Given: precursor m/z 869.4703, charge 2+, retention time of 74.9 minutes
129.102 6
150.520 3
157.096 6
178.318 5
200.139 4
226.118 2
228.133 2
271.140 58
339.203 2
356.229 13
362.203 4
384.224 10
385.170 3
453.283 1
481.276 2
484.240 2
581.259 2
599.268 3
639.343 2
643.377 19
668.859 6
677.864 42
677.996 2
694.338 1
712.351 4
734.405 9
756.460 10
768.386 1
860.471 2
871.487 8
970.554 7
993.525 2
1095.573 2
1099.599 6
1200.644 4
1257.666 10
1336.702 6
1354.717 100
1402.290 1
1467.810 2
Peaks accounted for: 129.102: a2, 157.096: b2, 200.139: internal-NL-CO, 228.133: internal-NL, 271.140: b3, 356.229: a4, 362.203: y3, 384.224: b4, 385.170: internal-PGTE, 453.283: a5, 481.276: b5, 484.240: internal-PGTEV, 599.268: internal-PGTEVD, 639.343: b7, 643.377: y6, 668.859: y13-H2O 2+, 677.864: y13 2+, 734.405: y14 2+, 756.460: y7, 768.386: b8, 860.471: parent-H2O 2+, 871.487: y8, 970.554: y9, 1095.573: b11, 1099.599: y10, 1200.644: y11, 1257.666: y12, 1336.702: y13-H2O, 1354.717: y13, 1467.810: y14
Proposed peptide: GVNLPGTEVDLPALSQK
Probability: 0.99
Runners-up: none in contention
Modifications: none
Calculated monoisotopic mass: 1736.9309 Da
Precursor mass error: -2.8 ppm
Backbone bonds with an ion: 11 of 16
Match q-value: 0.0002
Measured neutral mass: 1736.926 Da
Order taken from the database: G1-V2, P12-L14, S15-K17

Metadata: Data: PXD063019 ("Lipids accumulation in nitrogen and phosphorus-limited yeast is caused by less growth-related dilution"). Species listed for the study: Yarrowia lipolytica and Rhodotorula toruloides. Protein digestion was performed with trypsin. Note that fragmentation was by HCD.